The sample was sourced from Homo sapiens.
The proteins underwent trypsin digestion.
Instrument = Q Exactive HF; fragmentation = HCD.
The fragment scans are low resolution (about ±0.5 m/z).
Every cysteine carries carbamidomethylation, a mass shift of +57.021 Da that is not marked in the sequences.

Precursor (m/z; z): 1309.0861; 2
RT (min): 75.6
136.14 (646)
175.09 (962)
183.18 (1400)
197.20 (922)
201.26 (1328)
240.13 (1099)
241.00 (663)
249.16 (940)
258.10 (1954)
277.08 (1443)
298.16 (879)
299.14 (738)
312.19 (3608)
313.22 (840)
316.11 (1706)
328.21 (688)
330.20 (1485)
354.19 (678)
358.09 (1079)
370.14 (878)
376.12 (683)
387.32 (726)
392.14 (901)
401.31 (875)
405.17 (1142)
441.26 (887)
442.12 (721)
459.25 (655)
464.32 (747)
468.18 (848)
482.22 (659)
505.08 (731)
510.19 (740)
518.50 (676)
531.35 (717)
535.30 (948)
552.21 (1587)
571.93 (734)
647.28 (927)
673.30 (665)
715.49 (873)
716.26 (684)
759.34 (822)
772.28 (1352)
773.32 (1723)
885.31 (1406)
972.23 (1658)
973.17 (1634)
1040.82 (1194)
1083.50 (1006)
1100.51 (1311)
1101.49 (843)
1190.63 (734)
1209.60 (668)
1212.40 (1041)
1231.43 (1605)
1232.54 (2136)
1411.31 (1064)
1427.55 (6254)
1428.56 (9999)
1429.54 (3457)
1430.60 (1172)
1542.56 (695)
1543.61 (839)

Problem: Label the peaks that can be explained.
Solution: 1427.55 y(12), 312.19 b(3)-H2O, 972.23 y(8), 1231.43 y(10), 552.21 y(4), 330.20 b(3), 885.31 y(7), 183.18 b(2)-H2O, 772.28 y(6), 201.26 b(2), 1100.51 y(9), 1083.50 y(9)-NH3, 175.09 y(1), 535.30 y(4)-NH3, 392.14 y(3), 401.31 a(4), 715.49 y(5), 1101.49 y(9) iso1, 1190.63 b(10), 1542.56 y(13), 136.14 imm. Y

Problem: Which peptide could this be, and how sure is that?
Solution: LSEVFEQEIDPVMQSLGYCCGR
How sure: 99%
Lower-ranked matches: none

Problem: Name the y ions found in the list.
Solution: y1, y3, y4, y5, y6, y7, y8, y9, y10, y12 and y13.

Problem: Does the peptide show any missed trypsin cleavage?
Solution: Missed sites: 0.

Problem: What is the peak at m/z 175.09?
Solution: The identity of the m/z 175.09 peak is y(1): the last residue (R), charge 1+.

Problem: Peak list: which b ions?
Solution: b2, b3 and b10.